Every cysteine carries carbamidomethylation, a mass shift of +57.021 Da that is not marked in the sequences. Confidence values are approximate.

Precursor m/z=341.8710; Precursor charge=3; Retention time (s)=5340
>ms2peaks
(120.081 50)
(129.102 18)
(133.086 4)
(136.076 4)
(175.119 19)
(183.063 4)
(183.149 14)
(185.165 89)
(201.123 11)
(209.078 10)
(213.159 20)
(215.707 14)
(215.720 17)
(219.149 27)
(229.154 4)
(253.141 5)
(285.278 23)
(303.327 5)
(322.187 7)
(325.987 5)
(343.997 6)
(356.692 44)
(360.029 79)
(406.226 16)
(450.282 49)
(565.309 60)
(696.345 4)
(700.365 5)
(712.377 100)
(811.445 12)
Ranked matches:
1. VIVFDKFR [0.99]
Calculated monoisotopic mass: 1022.5913 Da; Intensity explained: 64%; Cleavages seen: 6 of 7; Protein: ADP-L-glycero-D-manno-heptose-6-epimerase (rfaD, B9L6V3); Protein positions: 39-46; Neutral mass: 1022.591 Da
Peaks accounted for: y1 (175.12), y2 (322.19), y3 (450.28), y4 (565.31), y5 (712.38), y5++ (356.69), y6 (811.45), y6++ (406.23), b2 (213.16), a2 (185.17), F immonium (120.08)

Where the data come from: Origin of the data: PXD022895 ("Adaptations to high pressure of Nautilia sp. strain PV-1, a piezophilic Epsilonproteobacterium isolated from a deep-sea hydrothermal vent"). This one is from Nautilia sp. PV-1. Cells lysed in Laemmli buffer with sonication and urea, SDS-PAGE gel bands trypsin-digested, peptides desalted on a precolumn and separated on a 75 µm nano column; label-free spectral counting on Q Exactive HF with nanoelectrospray. Sample conditions: strain: PV-1; material: cells; genome: NZ_CP026530. Cleavage enzyme: trypsin. For these measurements the instrument was Q Exactive HF.